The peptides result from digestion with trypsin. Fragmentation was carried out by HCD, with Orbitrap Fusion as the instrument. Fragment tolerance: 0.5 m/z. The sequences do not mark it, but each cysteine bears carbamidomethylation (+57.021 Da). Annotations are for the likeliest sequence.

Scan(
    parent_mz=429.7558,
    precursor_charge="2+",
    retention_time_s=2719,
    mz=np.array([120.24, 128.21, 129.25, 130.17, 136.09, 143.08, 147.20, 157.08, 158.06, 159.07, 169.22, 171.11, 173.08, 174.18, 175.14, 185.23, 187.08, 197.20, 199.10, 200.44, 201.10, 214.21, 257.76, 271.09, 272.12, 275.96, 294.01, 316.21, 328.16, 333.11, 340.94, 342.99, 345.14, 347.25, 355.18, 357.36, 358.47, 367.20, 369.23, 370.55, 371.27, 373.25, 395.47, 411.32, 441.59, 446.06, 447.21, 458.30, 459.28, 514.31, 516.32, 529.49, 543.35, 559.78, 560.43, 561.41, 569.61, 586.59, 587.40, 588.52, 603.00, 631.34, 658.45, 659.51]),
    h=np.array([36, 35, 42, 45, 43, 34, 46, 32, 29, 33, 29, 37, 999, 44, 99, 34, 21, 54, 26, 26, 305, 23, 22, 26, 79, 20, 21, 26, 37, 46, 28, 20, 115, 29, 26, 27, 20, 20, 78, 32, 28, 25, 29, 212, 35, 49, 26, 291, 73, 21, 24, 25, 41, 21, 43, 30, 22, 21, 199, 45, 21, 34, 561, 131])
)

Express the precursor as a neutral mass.
Neutral mass: 857.497 Da; formula: (m/z − 1.00728) × 2.

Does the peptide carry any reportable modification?
The answer is no.

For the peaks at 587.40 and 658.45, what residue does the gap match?
Between the peaks lies a gap of 71.05, matching alanine (A), for which the residue mass is 71.04.

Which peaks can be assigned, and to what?
ion	m/z
y1 +R	175.14
y3 +GI	345.14
y4 +I	458.30
y5 +E	587.40
y6 +A	658.45
b2 +SL	201.10
b3 +A	272.12
b5 +EI	514.31
y1-18	157.08
y3-17	328.16
a2	173.08
y4 13C	459.28
y5 13C	588.52
y6 13C	659.51

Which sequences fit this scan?
SLAEIGIR [near certain]

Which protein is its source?
Probable branched-chain-amino-acid aminotransferase (BK022_22125, A0A1S1P1T1), residues 56 to 63 (not unique: other genes encoding it, 1).

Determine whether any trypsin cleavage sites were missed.
Count: 0.